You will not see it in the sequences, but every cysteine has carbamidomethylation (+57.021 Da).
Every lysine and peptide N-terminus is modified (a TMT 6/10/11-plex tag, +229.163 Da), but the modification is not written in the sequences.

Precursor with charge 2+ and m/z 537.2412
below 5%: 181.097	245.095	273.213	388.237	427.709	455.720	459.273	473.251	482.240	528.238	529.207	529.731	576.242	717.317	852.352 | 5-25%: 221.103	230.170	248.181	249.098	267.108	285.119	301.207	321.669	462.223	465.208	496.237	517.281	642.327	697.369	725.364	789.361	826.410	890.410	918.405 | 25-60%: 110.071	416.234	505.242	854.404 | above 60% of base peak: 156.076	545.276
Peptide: ADEPM(+15.99)EH
Posterior probability: 99%
Molecular formula: C41[13C]4H69N10[15N]O17S | Backbone bonds with an ion: 6 of 6 | Residues whose order the peaks leave open: none
Ions assigned: 156.08 (y1), 285.12 (y2), 529.21 (y4), 301.21 (b1), 416.23 (b2), 545.28 (b3), 642.33 (b4), 789.36 (b5), 918.41 (b6), 267.11 (y2-H2O), 465.21 (y4-CH4SO), 725.36 (b5-CH4SO), 854.40 (b6-CH4SO), 273.21 (a1), 388.24 (a2), 517.28 (a3), 890.41 (a6), 505.24 (prec-CH4SO++), 528.24 (prec-H2O++), 245.10 (int(PM(+15.99))), 110.07 (immonium H), 230.17 (whole tag)

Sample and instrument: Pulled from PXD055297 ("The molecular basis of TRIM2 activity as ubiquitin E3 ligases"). Species listed for the study: Homo sapiens and Mus musculus. Sample details: method: TMT isobaric labelling, high pH reversed-phase fractionation, nanoLC-MS/MS DDA; fraction: fraction 10. Enzyme used for proteolysis: trypsin. Fragmentation | HCD.